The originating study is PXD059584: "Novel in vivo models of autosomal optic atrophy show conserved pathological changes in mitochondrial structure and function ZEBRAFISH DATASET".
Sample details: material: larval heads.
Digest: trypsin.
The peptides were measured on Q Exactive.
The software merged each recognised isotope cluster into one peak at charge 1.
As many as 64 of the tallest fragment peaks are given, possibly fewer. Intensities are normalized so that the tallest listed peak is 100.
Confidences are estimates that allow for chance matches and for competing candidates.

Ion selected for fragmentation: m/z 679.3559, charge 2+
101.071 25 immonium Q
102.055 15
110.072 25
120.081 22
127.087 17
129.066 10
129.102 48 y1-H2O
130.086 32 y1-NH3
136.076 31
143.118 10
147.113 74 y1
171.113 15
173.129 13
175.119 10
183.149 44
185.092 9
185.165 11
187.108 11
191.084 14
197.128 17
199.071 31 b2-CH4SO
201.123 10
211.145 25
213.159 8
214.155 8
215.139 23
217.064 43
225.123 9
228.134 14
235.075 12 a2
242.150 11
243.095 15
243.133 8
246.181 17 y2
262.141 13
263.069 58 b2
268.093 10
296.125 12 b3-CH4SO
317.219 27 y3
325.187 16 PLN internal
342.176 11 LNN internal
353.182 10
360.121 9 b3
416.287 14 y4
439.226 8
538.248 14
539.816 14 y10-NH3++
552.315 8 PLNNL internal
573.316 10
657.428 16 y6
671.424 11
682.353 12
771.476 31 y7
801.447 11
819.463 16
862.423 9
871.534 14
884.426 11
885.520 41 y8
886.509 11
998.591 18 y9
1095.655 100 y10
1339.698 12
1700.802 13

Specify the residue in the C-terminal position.
Lysine (K)

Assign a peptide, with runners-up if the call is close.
{"M(ox)DPLNNLQVAVK": "90%"}

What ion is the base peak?
m/z 1095.655 represents y10, namely the last 10 residues (PLNNLQVAVK), charge 1+.

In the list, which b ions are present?
b2 and b3.

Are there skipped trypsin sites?
Count: 0.